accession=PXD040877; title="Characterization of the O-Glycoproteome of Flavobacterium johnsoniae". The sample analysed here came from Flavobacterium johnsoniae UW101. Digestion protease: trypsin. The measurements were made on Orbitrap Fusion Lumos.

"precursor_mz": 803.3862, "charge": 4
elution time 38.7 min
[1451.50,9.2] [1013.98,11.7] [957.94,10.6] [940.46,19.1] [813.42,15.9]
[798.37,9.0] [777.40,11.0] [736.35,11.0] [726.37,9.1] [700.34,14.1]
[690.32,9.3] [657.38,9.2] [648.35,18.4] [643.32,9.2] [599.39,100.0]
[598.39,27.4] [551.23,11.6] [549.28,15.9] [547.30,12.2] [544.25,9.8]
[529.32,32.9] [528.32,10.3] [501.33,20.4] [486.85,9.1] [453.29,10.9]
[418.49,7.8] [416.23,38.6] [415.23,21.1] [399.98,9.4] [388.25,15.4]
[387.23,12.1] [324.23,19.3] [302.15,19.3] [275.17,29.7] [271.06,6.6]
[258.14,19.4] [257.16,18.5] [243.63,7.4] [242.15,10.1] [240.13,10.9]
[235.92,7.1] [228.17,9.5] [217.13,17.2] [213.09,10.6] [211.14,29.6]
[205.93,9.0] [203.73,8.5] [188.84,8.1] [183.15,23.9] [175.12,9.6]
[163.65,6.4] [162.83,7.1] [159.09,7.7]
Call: ATSHFVGLPDSQIHFM[Oxidation]ELPFYETGTIEK
Match probability: 0.90
Calculated mass: 3209.5380 Da | Matched intensity: 17% | Bonds covered: 9 of 27 | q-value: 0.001 | From protein: Glucosamine-6-phosphate deaminase (Fjoh_2381, A5FHB8) | Neutral mass: 3209.516 Da | Order taken from the database: A1-F5, P9-L18, P19-F20, G24-K28
What each peak is: 547.30 y5 | 648.35 y6 | 777.40 y7 | 940.46 y8 | 544.25 b5 | 643.32 b6 | 700.34 b7 | 813.42 b8 | 1013.98 b18++ | 258.14 y2-H2O